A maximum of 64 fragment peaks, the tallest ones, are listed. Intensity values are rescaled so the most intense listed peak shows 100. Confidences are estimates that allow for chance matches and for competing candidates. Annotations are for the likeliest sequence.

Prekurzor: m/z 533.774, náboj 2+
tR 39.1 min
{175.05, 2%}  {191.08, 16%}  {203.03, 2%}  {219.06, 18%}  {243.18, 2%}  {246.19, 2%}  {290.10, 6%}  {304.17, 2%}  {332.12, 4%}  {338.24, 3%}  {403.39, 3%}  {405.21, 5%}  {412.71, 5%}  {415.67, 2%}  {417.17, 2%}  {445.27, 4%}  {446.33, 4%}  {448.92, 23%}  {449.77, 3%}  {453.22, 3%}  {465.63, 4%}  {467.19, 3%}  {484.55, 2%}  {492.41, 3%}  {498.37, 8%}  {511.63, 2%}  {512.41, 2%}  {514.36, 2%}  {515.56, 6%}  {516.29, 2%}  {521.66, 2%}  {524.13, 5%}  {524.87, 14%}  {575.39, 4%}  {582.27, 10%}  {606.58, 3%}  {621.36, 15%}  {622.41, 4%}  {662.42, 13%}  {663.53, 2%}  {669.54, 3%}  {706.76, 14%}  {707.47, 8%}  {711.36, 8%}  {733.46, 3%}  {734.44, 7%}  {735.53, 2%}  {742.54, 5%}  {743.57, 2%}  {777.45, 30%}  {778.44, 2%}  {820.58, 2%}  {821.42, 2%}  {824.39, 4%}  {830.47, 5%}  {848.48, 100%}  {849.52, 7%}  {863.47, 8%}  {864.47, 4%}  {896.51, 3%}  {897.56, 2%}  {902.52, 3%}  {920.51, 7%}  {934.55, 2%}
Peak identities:
ion	m/z
y2	246.19
y4	446.33
y5	575.39
y6	662.42
y7	777.45
y8	848.48
y9²⁺	498.37
b2	219.06
b3	290.10
b4	405.21
b6	621.36
b8	821.42
b9	920.51
y8-H2O	830.47
b9-H2O	902.52
a2	191.08
prec-H2O²⁺	524.87
b6 M+1	622.41
y6 M+1	663.53
y7 M+1	778.44
y8 M+1	849.52
Likeliest peptide: AFADSESLVK
Posterior probability: 99%
Mods: none | Elemental formula: C47H75N11O17 | Matched intensity: 60% | Bond coverage: 8 of 9 | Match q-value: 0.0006 | Stretches of unproven order: S7-L8

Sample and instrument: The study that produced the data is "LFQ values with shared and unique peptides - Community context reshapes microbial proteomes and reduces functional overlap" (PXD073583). Recorded for this sample: medium: YCFA medium. Enzyme: trypsin. The fragments were produced by CID. Fragment masses are of low resolution, good to about 0.5 m/z.